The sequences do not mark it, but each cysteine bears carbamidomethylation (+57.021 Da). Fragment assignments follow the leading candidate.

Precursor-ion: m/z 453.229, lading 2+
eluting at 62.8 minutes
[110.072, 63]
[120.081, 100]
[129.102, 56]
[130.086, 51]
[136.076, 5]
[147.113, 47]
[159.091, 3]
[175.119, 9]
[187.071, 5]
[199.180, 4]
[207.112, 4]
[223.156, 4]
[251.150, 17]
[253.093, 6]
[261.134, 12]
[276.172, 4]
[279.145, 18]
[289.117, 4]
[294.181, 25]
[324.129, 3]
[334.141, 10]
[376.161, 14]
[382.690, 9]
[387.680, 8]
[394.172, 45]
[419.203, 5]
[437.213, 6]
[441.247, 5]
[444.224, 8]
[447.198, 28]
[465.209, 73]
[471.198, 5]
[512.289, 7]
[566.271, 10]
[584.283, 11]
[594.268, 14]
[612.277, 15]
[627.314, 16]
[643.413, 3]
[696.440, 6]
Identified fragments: 110.072: H immonium, 120.081: F immonium, 129.102: y1-H2O+, 130.086: y1-NH3+, 147.113: y1+, 187.071: internal-DA, 251.150: a2+, 253.093: internal-HD, 261.134: b2-H2O+, 276.172: y2-H2O+, 279.145: b2+, 294.181: y2+, 324.129: internal-HDA, 334.141: internal-DAF, 376.161: b3-H2O+, 382.690: y6++, 394.172: b3+, 437.213: a4+, 441.247: y3+, 444.224: precursor-H2O++, 447.198: b4-H2O+, 465.209: b4+, 471.198: internal-HDAF, 512.289: y4+, 584.283: a5+, 594.268: b5-H2O+, 612.277: b5+, 627.314: y5+
Leading candidate: [Formyl]-LHDAFFK
Posterior probability: 0.90
Modified residues: formylation on the N-terminus
Chemical formula: C44H60N10O11
Calculated mass: 904.4443 Da
Matched intensity: 91%
Backbone bonds with an ion: 6 of 6
Protein: Splicing factor 3B subunit 2 (SF3B2, Q13435)
Protein's organism: Homo sapiens
Neutral mass: 904.443 Da

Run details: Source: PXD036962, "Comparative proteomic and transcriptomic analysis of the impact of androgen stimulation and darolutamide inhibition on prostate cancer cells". The sample comes from Homo sapiens. Sample conditions: strain: VCaP; material: prostate cancer cell line. Proteins were proteolysed with trypsin. Data were collected with HCD fragmentation on Q Exactive Plus.